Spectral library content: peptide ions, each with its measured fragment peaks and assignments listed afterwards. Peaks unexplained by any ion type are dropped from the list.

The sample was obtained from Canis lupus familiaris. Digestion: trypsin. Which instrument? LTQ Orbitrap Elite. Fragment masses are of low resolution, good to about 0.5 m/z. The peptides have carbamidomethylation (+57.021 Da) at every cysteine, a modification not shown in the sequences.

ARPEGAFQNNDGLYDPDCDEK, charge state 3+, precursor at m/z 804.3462
picco 521.31: 9 "y8^2"
picco 582.22: 7 "b6"
picco 600.85: 13 "b11^2"
picco 629.38: 12 "b12^2"
picco 685.94: 100 "b13^2"
picco 729.32: 14 "b7"
picco 730.35: 7 "b7 M+1"
picco 763.23: 82 "y6"
picco 764.26: 40 "y6 M+1"
picco 767.26: 43 "b14^2"
picco 824.95: 25 "b15^2"
picco 841.81: 5 "y14^2"
picco 857.45: 16 "b8"
picco 861.26: 5 "y7-17"
picco 878.27: 85 "y7"
picco 879.23: 28 "y7 M+1"
picco 970.39: 5 "y17-18^2"
picco 971.55: 8 "b9"
picco 1041.34: 87 "y8"
picco 1042.43: 47 "y8 M+1"
picco 1068.55: 10 "b19^2"
picco 1085.37: 5 "b10"
picco 1092.79: 12 "y19^2"
picco 1211.48: 8 "y10"
picco 1370.67: 5 "b13"
Estimated confidence: very high, 99%

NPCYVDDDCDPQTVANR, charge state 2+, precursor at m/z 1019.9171
picco 360.27: 40 "y3"
picco 459.37: 11 "y4"
picco 560.32: 19 "y5"
picco 617.37: 9 "b5-17"
picco 634.35: 10 "b5"
picco 688.61: 6 "y6"
picco 749.34: 10 "b6"
picco 785.47: 100 "y7"
picco 786.51: 34 "y7 M+1"
picco 864.49: 8 "b7"
picco 900.50: 20 "y8"
picco 901.61: 11 "y8 M+1"
picco 914.42: 7 "y15^2"
picco 979.52: 18 "b8"
picco 1060.58: 29 "y9"
picco 1061.53: 10 "y9 M+1"
picco 1121.56: 6 "b9-18"
picco 1139.47: 8 "b9"
picco 1175.56: 14 "y10"
picco 1176.66: 9 "y10 M+1"
picco 1237.56: 7 "b10-17"
picco 1254.55: 52 "b10"
picco 1255.55: 28 "b10 M+1"
picco 1290.62: 25 "y11"
picco 1291.55: 16 "y11 M+1"
picco 1405.68: 42 "y12"
picco 1406.72: 32 "y12 M+1"
picco 1504.75: 30 "y13"
picco 1505.71: 8 "y13 M+1"
picco 1661.65: 21 "b14-18"
picco 1667.76: 32 "y14"
picco 1668.78: 25 "y14 M+1"
picco 1679.72: 34 "b14"
picco 1680.71: 20 "b14 M+1"
picco 1750.81: 11 "b15"
Estimated confidence: very high, 99%

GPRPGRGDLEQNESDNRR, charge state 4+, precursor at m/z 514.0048
picco 223.16: 32 "y3^2"
picco 397.31: 100 "b8^2"
picco 518.56: 20 "b10^2"
picco 574.34: 23 "y9^2"
picco 582.31: 36 "b11^2"
picco 631.26: 37 "y10^2"
picco 639.52: 21 "b12^2"
picco 704.19: 68 "b13^2"
picco 717.07: 14 "y12^2"
picco 805.06: 89 "b15^2"
Estimated confidence: very high, 99%